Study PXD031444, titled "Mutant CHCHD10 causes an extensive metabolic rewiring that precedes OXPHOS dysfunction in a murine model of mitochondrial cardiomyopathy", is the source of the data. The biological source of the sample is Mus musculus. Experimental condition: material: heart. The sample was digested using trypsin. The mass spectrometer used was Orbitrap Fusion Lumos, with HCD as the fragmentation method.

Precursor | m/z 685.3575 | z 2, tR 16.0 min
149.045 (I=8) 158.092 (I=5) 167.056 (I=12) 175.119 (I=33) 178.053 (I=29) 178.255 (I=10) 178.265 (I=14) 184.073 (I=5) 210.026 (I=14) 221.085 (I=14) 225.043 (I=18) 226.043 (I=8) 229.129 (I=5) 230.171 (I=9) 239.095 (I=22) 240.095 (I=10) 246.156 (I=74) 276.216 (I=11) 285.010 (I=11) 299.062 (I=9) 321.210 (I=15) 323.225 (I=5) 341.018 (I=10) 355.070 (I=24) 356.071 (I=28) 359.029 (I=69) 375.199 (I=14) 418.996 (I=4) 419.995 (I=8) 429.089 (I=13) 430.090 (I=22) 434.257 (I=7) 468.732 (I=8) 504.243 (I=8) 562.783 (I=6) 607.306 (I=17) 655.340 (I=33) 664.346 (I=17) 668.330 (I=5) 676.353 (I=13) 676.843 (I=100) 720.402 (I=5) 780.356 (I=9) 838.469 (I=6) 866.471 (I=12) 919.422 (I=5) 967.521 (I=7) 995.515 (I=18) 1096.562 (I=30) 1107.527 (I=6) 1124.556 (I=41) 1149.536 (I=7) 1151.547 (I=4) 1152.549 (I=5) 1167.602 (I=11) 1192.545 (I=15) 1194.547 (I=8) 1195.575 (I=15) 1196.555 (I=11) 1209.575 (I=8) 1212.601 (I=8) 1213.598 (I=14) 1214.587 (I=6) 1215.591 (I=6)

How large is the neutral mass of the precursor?
Using (m/z − 1.00728) × 2, the mass is 1368.700 Da.

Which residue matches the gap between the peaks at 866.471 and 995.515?
The two peaks differ by 129.044; this matches glutamate (E), residue mass 129.043.

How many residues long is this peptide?
The peptide is 8 residues long.

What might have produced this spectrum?
(tmtpro)-ERFEEEAR
Confidence: firm
Alternative assignments: none close

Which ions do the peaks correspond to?
676.843 (prec-NH3^2); 246.156 (y2); 1124.556 (b6); 175.119 (y1); 1096.562 (a6); 995.515 (b5); 375.199 (y3); 676.353 (prec-H2O^2); 866.471 (b4); 780.356 (y6); 468.732 (y7^2); 504.243 (y4); 967.521 (a5); 434.257 (b1); 562.783 (b6^2); 1107.527 (b6-NH3); 158.092 (y1-NH3); 919.422 (y7-NH3); 229.129 (y2-NH3); 720.402 (b3-NH3)

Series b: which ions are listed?
b1, b4, b5 and b6.

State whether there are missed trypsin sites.
Uncut after R2; total 1.